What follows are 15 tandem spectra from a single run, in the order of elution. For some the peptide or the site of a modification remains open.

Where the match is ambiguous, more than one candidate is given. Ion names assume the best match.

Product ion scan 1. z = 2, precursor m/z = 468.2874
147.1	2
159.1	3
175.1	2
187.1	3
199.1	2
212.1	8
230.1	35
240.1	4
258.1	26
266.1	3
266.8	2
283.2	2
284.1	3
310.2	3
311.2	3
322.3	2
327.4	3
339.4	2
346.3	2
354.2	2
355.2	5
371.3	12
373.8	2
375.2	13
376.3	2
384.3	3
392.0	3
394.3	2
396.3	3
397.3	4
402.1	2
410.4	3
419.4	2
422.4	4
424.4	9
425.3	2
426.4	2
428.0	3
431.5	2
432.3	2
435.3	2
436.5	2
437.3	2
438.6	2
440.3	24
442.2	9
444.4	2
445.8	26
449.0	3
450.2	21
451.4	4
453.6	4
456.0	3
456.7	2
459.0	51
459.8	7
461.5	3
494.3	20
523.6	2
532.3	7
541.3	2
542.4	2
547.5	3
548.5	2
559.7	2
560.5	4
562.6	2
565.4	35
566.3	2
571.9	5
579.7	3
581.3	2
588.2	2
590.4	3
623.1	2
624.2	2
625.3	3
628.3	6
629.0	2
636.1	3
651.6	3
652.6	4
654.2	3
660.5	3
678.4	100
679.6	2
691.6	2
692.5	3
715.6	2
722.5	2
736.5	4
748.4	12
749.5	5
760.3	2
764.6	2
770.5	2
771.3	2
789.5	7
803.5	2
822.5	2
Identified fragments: y2 +HK 284.1, y3 +L 397.3, y4 +P 494.3, y5 +A 565.4, y6 +L 678.4, b2 +[Carbamidomethyl]-SL 258.1, b3 +L 371.3, b4 +A 442.2, b7 +PLH 789.5, b2-18 240.1, b4-18 424.4, a2 230.1, prec-18^2 459.0, b4-18 iso1 425.3, y5 iso1 566.3, y6 iso1 679.6
Possible identities:
  [Carbamidomethyl]-SLLAPLHK 75%
  other 25%

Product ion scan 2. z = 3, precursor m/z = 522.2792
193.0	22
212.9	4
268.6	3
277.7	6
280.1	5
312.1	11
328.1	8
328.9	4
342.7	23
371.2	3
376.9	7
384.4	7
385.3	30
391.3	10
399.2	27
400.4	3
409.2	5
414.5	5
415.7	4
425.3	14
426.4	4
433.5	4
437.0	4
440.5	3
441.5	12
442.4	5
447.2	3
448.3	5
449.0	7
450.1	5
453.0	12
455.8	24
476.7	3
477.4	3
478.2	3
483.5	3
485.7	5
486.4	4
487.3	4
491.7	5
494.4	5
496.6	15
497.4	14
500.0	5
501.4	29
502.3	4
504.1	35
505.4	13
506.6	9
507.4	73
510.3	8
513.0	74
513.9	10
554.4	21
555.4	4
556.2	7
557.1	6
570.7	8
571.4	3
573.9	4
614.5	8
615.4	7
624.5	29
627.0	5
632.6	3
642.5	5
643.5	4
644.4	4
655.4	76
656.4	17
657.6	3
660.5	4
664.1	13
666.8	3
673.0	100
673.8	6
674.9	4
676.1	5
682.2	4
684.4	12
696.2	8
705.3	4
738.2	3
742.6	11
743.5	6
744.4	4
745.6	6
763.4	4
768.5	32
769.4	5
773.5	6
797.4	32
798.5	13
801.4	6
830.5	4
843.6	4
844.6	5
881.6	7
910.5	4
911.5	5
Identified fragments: y2 +HR 312.1, y3 +L 425.3, y4 +E 554.4, y5 +T 655.4, y6 +I 768.5, y7 +I 881.6, y7^2 441.5, y8^2 +Q 505.4, y10^2 +TH 624.5, y11^2 +P 673.0, b4 556.2, b5 +Q 684.4, b5^2 342.7, b6 +I 797.4, b6^2 399.2, b7 +I 910.5, b7^2 455.8, b9^2 +TE 570.7, y11-18^2 664.1, a1 193.0, a3 391.3, y3 iso1 426.4, y4 iso1 555.4, y5 iso1 656.4, y6 iso1 769.4, b6 iso1 798.5
Possible identities:
  [Carbamidomethyl]-YPTHQIITELHR 85%
  other 15%

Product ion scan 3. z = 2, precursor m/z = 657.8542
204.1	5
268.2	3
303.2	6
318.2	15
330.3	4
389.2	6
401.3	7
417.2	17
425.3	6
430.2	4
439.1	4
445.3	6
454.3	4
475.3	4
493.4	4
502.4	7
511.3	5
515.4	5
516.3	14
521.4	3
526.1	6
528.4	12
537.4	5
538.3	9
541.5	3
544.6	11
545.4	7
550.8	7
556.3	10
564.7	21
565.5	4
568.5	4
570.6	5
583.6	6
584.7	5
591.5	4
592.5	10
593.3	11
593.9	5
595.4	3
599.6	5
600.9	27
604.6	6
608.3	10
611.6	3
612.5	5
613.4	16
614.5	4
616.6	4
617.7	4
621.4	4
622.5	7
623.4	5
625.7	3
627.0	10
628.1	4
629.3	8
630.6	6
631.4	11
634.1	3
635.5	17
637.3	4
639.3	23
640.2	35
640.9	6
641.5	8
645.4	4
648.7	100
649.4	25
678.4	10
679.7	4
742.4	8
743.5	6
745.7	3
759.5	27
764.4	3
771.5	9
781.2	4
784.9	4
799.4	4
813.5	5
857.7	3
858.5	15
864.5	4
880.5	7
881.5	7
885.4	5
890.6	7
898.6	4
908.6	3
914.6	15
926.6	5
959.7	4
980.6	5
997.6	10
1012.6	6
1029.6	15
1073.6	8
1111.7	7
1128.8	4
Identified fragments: y2 +GK 204.1, y3 +N 318.2, y4 +V 417.2, y5 +V 516.3, y6 +L 629.3, y9 +GNN 914.6, y10 +D 1029.6, y12^2 +SV 608.3, b4 401.3, b8 799.4, b9 +V 898.6, b10 +V 997.6, b3-18 268.2, b9-18 880.5, b10-17 980.6, a5 430.2, a8 771.5, prec-18^2 648.7
Possible identities:
  VSVDGNNLVVNGK 99%

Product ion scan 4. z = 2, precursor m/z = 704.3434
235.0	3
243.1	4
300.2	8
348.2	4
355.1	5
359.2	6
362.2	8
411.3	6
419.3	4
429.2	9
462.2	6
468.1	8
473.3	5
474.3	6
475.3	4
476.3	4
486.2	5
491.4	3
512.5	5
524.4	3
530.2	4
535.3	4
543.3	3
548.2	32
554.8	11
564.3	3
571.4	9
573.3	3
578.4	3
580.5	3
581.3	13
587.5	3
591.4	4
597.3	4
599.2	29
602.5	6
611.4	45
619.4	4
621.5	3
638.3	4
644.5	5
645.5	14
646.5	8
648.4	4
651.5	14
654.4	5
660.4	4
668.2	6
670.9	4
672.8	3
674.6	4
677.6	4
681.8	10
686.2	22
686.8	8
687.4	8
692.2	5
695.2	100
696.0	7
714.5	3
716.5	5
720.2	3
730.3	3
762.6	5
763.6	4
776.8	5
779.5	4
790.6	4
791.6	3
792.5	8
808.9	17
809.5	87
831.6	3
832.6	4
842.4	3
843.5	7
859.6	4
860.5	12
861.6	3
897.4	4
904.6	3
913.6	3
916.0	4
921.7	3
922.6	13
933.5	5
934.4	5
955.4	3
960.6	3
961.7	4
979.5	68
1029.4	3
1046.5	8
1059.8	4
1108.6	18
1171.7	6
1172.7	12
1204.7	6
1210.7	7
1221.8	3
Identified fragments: none
Possible identities: unidentified

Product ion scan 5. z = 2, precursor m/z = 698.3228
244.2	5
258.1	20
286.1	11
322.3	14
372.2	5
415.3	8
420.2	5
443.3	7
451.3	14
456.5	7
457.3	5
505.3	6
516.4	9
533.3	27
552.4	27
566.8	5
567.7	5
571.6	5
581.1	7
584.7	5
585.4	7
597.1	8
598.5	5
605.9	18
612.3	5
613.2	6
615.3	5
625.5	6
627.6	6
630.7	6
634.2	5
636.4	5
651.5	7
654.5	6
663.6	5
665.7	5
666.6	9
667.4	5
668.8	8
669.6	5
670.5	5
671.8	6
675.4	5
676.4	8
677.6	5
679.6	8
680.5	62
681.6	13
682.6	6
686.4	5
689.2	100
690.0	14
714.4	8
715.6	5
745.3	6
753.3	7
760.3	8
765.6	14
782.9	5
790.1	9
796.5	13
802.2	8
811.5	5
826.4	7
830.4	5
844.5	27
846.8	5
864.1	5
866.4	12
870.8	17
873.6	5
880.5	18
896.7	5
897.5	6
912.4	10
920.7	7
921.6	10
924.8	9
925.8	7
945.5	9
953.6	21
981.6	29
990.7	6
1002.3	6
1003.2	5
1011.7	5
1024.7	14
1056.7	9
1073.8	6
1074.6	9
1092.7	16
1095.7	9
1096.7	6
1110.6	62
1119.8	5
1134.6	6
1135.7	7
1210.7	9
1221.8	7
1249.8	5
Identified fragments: y2 +FR 322.3, y3 +E 451.3, y4 +T 552.4, y5 +V 651.5, y6 +N 765.6, y7 +D 880.5, y8 +T 981.6, y9 +E 1110.6, b3 +[Carbamidomethyl]-DIE 415.3, b4 +T 516.4, b6 +DN 745.3, b7 +V 844.5, b8 +T 945.5, b9 +E 1074.6, b10 +F 1221.8, b7-18 826.4, prec-18^2 689.2
Possible identities:
  [Carbamidomethyl]-DIETDNVTEFR 85%
  other 15%

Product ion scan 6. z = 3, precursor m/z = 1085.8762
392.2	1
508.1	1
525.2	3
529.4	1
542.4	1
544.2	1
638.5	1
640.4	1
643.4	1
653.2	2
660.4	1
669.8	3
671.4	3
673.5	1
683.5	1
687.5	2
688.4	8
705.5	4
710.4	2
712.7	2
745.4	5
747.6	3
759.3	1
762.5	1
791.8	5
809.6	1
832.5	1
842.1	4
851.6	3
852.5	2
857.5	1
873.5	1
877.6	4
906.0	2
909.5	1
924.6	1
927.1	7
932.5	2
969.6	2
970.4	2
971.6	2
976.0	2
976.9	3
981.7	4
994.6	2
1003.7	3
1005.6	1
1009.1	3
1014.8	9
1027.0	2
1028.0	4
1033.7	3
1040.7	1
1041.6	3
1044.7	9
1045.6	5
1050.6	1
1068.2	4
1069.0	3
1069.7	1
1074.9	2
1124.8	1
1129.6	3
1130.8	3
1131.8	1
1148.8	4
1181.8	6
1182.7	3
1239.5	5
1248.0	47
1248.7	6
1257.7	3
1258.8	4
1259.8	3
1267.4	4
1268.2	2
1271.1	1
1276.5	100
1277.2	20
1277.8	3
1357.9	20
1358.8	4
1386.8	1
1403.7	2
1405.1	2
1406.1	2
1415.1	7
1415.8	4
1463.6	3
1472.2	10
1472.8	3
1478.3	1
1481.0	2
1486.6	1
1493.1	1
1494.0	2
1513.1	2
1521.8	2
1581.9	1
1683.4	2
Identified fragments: y10 1044.7, y11 +H 1181.8, y16^2 842.1, y17^2 +A 877.6, y18^2 +V 927.1, y20^2 +TV 1027.0, y22^2 +EN 1148.8, y24^2 +PT 1248.0, y25^2 +G 1276.5, y26^2 +Y 1357.9, y28^2 +NN 1472.2, y29^3 +V 1014.8, b6 705.5, y7-18 671.4, b5-17 525.2, b6-17 688.4, b7-17 745.4, y10 iso1 1045.6, y11 iso1 1182.7
Possible identities:
  TLVNNYGPTENTVVATSAEIHPEEGSLSIGR 99%

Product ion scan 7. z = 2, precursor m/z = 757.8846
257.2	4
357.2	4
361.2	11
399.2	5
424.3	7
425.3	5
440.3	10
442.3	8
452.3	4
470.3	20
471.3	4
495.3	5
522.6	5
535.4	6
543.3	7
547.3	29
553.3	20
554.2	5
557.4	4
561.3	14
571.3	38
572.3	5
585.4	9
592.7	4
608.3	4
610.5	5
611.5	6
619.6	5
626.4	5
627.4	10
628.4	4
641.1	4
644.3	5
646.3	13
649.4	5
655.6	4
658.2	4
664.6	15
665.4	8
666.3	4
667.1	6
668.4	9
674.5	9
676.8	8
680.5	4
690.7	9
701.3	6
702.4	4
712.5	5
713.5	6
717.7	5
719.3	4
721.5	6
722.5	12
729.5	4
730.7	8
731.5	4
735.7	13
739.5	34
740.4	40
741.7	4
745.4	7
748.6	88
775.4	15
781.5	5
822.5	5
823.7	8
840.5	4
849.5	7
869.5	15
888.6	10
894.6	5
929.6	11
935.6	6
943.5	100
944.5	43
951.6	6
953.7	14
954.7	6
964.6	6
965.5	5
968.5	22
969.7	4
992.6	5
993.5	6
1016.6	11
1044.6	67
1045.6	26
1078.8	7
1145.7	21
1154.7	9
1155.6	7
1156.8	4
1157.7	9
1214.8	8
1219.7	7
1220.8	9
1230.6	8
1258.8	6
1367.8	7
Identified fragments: y3 +GER 361.2, y4 +W 547.3, y5 +V 646.3, y6 +E 775.4, y7 +L 888.6, y8 +Q 1016.6, y9 +E 1145.7, y10 +I 1258.8, b3 +[Carbamidomethyl]-AGA 257.2, b6 +IEQ 627.4, b7 +L 740.4, b8 +E 869.5, b9 +V 968.5, b10 +W 1154.7, b7-18 722.5, prec-18^2 748.6, b9 iso1 969.7, b10 iso1 1155.6
Possible identities:
  [Carbamidomethyl]-AGAIEQLEVWGER 70%
  other 30%

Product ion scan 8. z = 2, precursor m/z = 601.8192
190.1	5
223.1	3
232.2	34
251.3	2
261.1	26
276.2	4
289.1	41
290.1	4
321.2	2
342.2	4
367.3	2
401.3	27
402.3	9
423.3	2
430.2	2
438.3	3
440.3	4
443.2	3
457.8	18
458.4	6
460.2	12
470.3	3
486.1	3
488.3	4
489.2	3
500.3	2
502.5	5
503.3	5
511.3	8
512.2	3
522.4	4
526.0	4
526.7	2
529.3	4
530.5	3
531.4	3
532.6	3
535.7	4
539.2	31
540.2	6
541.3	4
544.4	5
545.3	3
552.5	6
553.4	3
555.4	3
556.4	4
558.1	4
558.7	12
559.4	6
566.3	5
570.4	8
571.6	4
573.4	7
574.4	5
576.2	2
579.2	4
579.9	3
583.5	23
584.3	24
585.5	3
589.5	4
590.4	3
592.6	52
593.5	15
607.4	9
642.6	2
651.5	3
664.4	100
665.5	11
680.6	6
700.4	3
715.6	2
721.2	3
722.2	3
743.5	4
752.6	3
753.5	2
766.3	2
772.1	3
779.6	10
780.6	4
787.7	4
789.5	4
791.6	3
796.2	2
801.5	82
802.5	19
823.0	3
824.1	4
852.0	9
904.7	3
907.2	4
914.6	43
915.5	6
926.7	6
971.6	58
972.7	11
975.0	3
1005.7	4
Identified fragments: y2 +GR 232.2, y4 +LD 460.2, y5 +F 607.4, y6 +G 664.4, y7 +H 801.5, y7^2 401.3, y8 +I 914.6, y8^2 457.8, b2 +[Delta:H(2)C(2)]-VY 289.1, b3 +I 402.3, b4 +H 539.2, b8 971.6, y4-17 443.2, a2 261.1, a4 511.3, prec-18^2 592.6, b4 iso1 540.2, y6 iso1 665.5, y7 iso1 802.5, y8 iso1 915.5, b8 iso1 972.7
Possible identities:
  [Delta:H(2)C(2)]-VYIHGFLDGR 50%
  other 50%

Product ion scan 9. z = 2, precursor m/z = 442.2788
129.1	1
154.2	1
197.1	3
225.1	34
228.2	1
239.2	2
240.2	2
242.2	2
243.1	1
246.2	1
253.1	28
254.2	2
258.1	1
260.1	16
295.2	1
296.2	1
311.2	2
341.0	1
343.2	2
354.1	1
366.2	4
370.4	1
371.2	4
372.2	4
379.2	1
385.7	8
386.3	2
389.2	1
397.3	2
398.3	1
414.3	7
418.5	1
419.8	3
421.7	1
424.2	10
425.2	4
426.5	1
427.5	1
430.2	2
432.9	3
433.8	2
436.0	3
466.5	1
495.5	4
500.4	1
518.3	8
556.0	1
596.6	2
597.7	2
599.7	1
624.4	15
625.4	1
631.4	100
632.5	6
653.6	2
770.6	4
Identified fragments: none
Possible identities: no reliable match

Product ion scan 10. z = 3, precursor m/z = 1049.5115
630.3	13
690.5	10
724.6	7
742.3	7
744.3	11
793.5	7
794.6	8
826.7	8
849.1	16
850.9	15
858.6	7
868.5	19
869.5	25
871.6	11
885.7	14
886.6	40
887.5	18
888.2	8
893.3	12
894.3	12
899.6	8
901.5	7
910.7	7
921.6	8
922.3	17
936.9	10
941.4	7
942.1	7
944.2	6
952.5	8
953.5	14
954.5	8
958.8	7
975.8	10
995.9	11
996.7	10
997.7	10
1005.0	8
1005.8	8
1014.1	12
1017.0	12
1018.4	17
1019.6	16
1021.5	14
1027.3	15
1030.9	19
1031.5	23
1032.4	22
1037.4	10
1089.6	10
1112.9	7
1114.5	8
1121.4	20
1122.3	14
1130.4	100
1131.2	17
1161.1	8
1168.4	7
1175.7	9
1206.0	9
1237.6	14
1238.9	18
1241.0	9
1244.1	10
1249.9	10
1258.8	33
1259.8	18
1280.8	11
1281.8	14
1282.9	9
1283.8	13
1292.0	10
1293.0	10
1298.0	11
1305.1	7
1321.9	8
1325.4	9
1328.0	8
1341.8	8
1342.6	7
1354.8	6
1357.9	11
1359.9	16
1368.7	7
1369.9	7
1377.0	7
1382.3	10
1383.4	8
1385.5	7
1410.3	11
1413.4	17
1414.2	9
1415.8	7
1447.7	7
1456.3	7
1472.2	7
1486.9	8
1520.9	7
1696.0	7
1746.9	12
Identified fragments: y10 975.8, y13 +PAD 1258.8, y14 +T 1359.9, y19^2 1017.0, y21^2 +PE 1130.4, y23^2 +NI 1244.1, b8 886.6, b12 1357.9, b13 +E 1486.9, b16^2 +IWT 944.2, b25^2 1385.5, y9-17 871.6, y14-18 1341.8, b8-18 868.5, b8-17 869.5, a8 858.6, b8 iso1 887.5, y13 iso1 1259.8, y14-18 iso1 1342.6
Possible identities:
  FSEPTPNIPEMNEIWTPADSALQTVATGK picked at isotope +2 80%
  FSEPTPNIPEMN[Deamidated]EIWTPADSALQTVATGK picked at isotope +1 5%
A deamidated peptide is hard to tell from a heavier isotope of the unmodified one.

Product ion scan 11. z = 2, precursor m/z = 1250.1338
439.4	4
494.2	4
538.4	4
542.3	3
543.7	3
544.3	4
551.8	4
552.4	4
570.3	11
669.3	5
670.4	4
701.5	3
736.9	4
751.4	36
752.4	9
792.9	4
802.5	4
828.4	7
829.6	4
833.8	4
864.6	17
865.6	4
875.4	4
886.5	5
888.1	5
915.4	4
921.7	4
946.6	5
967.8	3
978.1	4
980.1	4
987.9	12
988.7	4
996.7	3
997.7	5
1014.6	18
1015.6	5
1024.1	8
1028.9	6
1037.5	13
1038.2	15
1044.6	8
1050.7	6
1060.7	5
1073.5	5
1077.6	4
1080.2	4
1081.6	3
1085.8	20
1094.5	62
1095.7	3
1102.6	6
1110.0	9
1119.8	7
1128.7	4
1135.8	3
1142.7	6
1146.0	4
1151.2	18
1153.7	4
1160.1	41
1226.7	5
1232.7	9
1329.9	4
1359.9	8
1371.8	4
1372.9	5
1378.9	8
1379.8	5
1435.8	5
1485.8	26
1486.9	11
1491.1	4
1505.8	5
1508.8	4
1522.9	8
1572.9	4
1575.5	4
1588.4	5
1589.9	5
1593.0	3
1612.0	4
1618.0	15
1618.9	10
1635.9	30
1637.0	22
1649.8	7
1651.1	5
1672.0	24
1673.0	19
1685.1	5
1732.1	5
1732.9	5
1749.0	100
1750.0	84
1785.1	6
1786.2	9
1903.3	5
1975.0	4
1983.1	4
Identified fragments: y6 751.4, y7 +L 864.6, y12 1371.8, y13 +N 1485.8, y14 +W 1672.0, y15 +I 1785.1, y18^2 +VSE 1050.7, b8 828.4, b9 +W 1014.6, b10 +N 1128.7, b12 +IH 1378.9, b13 +G 1435.8, b14 +S 1522.9, b15 +I 1635.9, b16 +L 1749.0, b18 +PE 1975.0, b19^2 +V 1037.5, b20^2 +L 1094.5, b21^2 +M 1160.1, y17-18 1983.1, b9-18 996.7, b9-17 997.7, b14-17 1505.8, b15-18 1618.0, y6 iso1 752.4, b8 iso1 829.6, y7 iso1 865.6, b9 iso1 1015.6, b12 iso1 1379.8, y13 iso1 1486.9, b15 iso1 1637.0, y14 iso1 1673.0, b16 iso1 1750.0, y15 iso1 1786.2
Possible identities:
  VGQDVSEIWNIHGSILPEVLMY 99%

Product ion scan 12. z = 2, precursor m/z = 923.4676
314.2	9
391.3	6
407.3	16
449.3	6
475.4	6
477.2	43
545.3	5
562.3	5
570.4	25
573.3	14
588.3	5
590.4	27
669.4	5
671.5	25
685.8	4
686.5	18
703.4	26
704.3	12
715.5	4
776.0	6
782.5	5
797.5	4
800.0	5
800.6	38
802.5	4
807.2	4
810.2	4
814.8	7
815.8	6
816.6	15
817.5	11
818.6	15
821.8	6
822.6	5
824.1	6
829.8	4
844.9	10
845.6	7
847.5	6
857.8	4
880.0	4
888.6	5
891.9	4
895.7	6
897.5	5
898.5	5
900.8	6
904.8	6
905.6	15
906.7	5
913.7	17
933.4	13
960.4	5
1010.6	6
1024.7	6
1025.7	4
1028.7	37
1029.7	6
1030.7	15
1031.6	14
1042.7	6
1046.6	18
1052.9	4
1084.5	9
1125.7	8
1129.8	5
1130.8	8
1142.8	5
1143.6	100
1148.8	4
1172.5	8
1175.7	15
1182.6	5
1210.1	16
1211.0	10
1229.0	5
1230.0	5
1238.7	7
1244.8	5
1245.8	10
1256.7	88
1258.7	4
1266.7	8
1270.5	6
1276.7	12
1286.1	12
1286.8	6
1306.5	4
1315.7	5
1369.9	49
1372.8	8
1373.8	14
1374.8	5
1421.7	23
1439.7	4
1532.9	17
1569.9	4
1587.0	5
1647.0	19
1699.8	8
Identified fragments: y3 +FLK 407.3, y4 +Y 570.4, y5 +T 671.5, y6 +E 800.6, y7 +I 913.7, y8 +D 1028.7, y9 +D 1143.6, y10 +L 1256.7, y11 +L 1369.9, y12 +Y 1532.9, y13 +N 1647.0, y13^2 824.1, b3 +[Carbamidomethyl]-AAN 314.2, b4 +Y 477.2, b5 +L 590.4, b6 +L 703.4, b7 +D 818.6, b8 +D 933.4, b9 +I 1046.6, b10 +E 1175.7, b11 +T 1276.7, b12 +Y 1439.7, b14 +FL 1699.8, y6-18 782.5, y7-18 895.7, y8-18 1010.6, y9-18 1125.7, y10-18 1238.7, b5-17 573.3, b6-17 686.5, b11-18 1258.7, b12-18 1421.7, b13-17 1569.9, a4 449.3, a5 562.3, b6 iso1 704.3
Possible identities:
  [Carbamidomethyl]-AANYLLDDIETYFLK 75%
  other 25%

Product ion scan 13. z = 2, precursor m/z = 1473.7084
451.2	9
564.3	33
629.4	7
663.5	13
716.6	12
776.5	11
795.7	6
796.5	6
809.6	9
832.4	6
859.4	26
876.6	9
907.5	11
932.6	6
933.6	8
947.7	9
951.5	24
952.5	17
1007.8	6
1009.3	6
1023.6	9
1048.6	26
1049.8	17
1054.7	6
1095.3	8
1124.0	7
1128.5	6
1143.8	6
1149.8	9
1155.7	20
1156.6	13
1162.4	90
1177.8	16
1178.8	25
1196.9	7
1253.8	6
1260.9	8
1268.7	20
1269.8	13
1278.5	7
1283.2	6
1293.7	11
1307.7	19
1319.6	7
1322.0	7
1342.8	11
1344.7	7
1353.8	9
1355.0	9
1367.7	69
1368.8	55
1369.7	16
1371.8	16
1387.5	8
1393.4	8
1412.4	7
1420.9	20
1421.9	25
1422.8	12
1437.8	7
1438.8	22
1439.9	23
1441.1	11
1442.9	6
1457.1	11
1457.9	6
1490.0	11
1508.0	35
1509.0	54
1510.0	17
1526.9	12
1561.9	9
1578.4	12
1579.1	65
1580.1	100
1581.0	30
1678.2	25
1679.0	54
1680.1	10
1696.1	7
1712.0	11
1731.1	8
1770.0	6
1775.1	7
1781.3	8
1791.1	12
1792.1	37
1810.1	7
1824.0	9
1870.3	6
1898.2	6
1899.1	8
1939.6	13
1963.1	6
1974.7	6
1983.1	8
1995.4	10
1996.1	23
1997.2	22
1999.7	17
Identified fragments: y3 +FER 451.2, y4 +L 564.3, y5 +V 663.5, y6 +L 776.5, y8 +GN 947.7, y9 +T 1048.6, y10 +E 1177.8, y12 +N[Deamidated]E 1421.9, y13 +S 1509.0, y14 +A 1580.1, y15 +V 1679.0, y16 +L 1792.1, y18 +GF 1996.1, y21^2 +PTE 1162.4, y24^2 +VFD 1342.8, b8 951.5, b10 +GF 1155.7, b11 +L 1268.7, b12 +V 1367.7, b13 +A 1438.8, b16 +SN[Deamidated]E 1770.0, y14-18 1561.9, y16-17 1775.1, b8-18 933.6, b13-18 1420.9, b18-17 1983.1, b8 iso1 952.5, y9 iso1 1049.8, b10 iso1 1156.6, b11 iso1 1269.8, b12 iso1 1368.8, y12 iso1 1422.8, b13 iso1 1439.9, y13 iso1 1510.0, y14 iso1 1581.0, y15 iso1 1680.1, y18 iso1 1997.2
Possible identities:
  DFVFDPTEGFLVASN[Deamidated]EETGNLVLFER 55%
  DFVFDPTEGFLVASNEETGN[Deamidated]LVLFER 5%
  other 40%
Same sequence; the site is what is uncertain.

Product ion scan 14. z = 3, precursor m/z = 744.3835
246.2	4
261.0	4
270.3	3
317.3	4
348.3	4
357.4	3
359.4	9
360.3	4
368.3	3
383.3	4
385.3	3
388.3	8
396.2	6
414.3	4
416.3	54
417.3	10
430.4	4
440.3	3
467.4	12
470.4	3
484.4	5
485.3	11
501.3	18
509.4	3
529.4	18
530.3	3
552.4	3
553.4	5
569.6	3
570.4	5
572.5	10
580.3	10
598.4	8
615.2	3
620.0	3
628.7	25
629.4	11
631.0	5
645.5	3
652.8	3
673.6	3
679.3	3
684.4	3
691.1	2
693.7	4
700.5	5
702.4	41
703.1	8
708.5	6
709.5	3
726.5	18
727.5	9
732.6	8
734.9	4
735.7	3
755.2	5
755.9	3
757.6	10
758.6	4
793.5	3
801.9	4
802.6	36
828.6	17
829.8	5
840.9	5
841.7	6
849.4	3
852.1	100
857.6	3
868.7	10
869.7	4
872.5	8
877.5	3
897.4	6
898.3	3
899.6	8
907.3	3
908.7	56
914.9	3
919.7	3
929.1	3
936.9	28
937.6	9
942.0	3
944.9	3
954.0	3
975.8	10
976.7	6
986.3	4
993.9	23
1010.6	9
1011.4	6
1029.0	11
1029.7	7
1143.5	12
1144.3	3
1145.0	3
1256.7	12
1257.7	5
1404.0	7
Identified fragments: y2 +AR 246.2, y3 +L 359.4, y4 +G 416.3, y5 +L 529.4, y7 +EV 757.6, y8 +A 828.6, y9 +F 975.8, b7 868.7, b9 +C[Carbamidomethyl]D 1143.5, b9^2 572.5, b10 +L 1256.7, b11^2 +F 702.4, b13^2 +AE 802.6, b14^2 +V 852.1, b15^2 +L 908.7, b16^2 +G 936.9, b17^2 +L 993.9, b18^2 +A 1029.0, b8-18 1010.6, a4 485.3, y6 or b10^2 628.7, y4 iso1 417.3, y5 iso1 530.3, y7 iso1 758.6, y8 iso1 829.8, b7 iso1 869.7, y9 iso1 976.7, b8-18 iso1 1011.4, b9 iso1 1144.3, b10 iso1 1257.7
Possible identities:
  [Carbamidomethyl]-TPQEEILC[Carbamidomethyl]DLFAEVLGLAR 70%
  other 30%

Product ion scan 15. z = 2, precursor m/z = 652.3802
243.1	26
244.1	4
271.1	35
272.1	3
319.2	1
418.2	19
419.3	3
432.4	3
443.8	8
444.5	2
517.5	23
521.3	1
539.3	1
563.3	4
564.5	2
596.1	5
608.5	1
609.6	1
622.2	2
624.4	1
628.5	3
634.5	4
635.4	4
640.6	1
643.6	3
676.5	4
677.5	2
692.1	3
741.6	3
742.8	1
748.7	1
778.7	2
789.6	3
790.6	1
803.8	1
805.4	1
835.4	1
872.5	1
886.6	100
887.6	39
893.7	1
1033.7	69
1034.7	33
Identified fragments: y3 +TAK 319.2, y4 +L 432.4, y5 +M 563.3, y6 +L 676.5, y7 +I 789.6, y8 +P 886.6, y8^2 443.8, y9 +F 1033.7, y9^2 517.5, b2 +[Delta:H(2)C(2)]-LM 271.1, b3 +F 418.2, b5 +PI 628.5, b6 +L 741.6, a2 243.1, prec-18^2 643.6, b3 iso1 419.3, y5 iso1 564.5, y6 iso1 677.5, b6 iso1 742.8, y7 iso1 790.6, y8 iso1 887.6, y9 iso1 1034.7
Possible identities:
  [Delta:H(2)C(2)]-LMFPILMLTAK 45%
  other 55%

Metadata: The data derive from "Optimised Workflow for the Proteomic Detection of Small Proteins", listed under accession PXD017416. Species sampled: Bacillus subtilis subsp. subtilis str. 168. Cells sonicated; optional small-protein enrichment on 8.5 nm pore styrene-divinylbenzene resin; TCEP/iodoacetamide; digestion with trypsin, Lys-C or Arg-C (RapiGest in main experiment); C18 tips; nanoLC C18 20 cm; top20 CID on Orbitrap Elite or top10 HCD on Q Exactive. Sample conditions: strain: 168 trp+; material: cells; extract: trypsin digest; method: LTQ Orbitrap Elite, CID. The proteins were cleaved with trypsin. Ions fragmented via CID. Fragment m/z values are accurate only to about 0.5.